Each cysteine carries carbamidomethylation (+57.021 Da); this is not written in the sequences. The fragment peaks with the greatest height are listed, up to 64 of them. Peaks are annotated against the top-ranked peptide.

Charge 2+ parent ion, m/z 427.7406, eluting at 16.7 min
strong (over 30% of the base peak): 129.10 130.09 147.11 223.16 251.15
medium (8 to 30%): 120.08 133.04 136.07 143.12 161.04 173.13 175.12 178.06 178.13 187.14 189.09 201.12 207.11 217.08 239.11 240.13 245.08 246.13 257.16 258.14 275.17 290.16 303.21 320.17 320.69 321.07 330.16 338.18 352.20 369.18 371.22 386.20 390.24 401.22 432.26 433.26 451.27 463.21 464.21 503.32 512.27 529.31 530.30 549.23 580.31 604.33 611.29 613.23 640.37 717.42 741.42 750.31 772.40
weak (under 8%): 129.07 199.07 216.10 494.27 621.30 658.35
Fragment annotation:
y1	147.11
y2	275.17
y5	604.33
y6	717.42
b2	251.15
b3	338.18
b4	451.27
b5	580.31
y1-H2O	129.10
y1-NH3	130.09
y2-H2O	257.16
y2-NH3	258.14
y3-H2O	386.20
b3-H2O	320.17
b4-H2O	433.26
a2	223.16
Best hit: HLSLEQK, firm, 99%
Error: +1.0 ppm
Share of listed intensity explained: 42%
Bond coverage: 6 of 6
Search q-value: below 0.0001
Species: Mus musculus
Observed mass: 853.467 Da
Order taken from the database: none

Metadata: Species sampled: Mus musculus. Sample details: material: liver; extract: carbamyl-lysine peptide immunoenrichment. The peptides result from digestion with trypsin. Spectra were acquired by HCD fragmentation; the instrument was Orbitrap Fusion Lumos.